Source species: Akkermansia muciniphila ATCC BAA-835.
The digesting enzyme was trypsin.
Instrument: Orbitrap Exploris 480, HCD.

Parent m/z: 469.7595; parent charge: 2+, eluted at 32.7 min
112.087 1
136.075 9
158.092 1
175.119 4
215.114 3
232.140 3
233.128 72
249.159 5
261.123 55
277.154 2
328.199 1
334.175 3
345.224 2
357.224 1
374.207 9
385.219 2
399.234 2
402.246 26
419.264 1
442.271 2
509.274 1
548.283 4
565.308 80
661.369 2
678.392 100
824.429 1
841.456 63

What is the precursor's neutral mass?
937.504 Da, from (m/z − 1.00728) × 2.

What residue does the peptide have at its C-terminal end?
R, that is, arginine.

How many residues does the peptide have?
Its length is 8 residues.

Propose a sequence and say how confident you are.
PYIYGIGR
P(correct): 99%

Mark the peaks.
* 112.087 = immonium R-NH3
* 136.075 = immonium Y
* 158.092 = y1-NH3
* 175.119 = y1
* 215.114 = y2-NH3
* 232.140 = y2
* 233.128 = a2
* 249.159 = internal YI-CO
* 261.123 = b2
* 277.154 = internal YI
* 328.199 = y3-NH3
* 334.175 = internal IYG
* 345.224 = y3
* 374.207 = b3
* 385.219 = y4-NH3
* 402.246 = y4
* 548.283 = y5-NH3
* 565.308 = y5
* 661.369 = y6-NH3
* 678.392 = y6
* 824.429 = y7-NH3
* 841.456 = y7

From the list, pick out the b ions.
b2 and b3.

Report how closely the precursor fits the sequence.
Calculation gives m/z 469.7584, hence an error of +2.4 ppm.